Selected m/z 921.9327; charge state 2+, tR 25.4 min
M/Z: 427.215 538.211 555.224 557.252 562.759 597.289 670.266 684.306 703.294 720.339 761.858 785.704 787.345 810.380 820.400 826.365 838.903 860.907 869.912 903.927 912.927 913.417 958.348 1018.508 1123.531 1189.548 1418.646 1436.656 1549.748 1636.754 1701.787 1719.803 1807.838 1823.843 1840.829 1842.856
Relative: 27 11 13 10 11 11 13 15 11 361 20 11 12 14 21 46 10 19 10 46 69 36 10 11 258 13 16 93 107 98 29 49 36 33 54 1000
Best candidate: NPEDVDRPTVPTDISTS
Chance of being right: 90%
Modified residues: none
Chemical formula: C76H123N21O32
Monoisotopic mass: 1841.8643 Da
Error: -7.3 ppm
Bond coverage: 6 of 16
Protein: ferroxidase (PDIGIT_LOCUS1225, A0A9W4U349)
Position in protein: 70-86
Protein's organism: Periconia digitata
Order not fixed by the main ion series: N1-D6, P8-V10, P11-D13, T16-S17
Annotation:
m/z 427.215: int PTDI
m/z 538.211: b5-NH3
m/z 670.266: b6
m/z 720.339: y7
m/z 810.380: b15-NH3++
m/z 826.365: b7
m/z 860.907: b16-NH3++
m/z 912.927: p-H2O++
m/z 913.417: p-NH3++
m/z 1123.531: b10
m/z 1418.646: b13-H2O
m/z 1436.656: b13
m/z 1549.748: b14
m/z 1636.754: b15
m/z 1719.803: b16-H2O
m/z 1842.856: p

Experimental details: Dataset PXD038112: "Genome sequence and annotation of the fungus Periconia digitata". Sample from Periconia digitata. Sample details: strain: Y3 (CNCM I-4278); material: mycelium. Protease used: trypsin. Recorded on timsTOF Pro.